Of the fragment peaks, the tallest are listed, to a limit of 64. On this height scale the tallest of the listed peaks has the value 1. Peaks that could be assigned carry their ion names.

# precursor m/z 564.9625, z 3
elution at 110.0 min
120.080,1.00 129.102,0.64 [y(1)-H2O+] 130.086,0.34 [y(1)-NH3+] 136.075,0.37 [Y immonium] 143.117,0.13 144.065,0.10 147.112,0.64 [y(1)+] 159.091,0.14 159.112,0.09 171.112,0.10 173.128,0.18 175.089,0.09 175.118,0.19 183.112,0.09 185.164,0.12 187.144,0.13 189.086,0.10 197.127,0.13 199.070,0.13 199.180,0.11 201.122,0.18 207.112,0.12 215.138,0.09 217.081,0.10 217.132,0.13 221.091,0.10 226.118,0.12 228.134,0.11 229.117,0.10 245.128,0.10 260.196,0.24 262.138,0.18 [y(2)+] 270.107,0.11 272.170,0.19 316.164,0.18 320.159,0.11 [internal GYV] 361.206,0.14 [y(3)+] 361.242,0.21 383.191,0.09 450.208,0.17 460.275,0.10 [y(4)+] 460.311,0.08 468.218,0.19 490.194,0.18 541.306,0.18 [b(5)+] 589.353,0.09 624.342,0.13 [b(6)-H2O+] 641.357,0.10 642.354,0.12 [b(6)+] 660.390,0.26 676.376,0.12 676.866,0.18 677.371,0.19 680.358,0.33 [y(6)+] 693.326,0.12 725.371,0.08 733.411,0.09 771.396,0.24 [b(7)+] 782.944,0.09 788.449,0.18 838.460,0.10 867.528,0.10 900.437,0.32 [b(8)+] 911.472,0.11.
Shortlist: {"GRDVLTEELGYVVDK": 0.99}
PTMs: none; Elemental formula: C74H121N19O26; Theoretical neutral mass: 1691.8730 Da; Precursor error: -4.3 ppm; Bonds covered: 9 of 14; From protein: Huntingtin interacting protein 1 related (HIP1R, A0A671UNL4); Residues: 721-735; Residues whose order the peaks leave open: G1-L5, G10-Y11

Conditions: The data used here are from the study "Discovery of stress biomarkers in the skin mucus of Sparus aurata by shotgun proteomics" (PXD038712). Species sampled: Sparus aurata. Experimental condition: material: skin mucus; treatment: hypoxia. The peptides come from proteins digested with trypsin. Instrument: Q Exactive.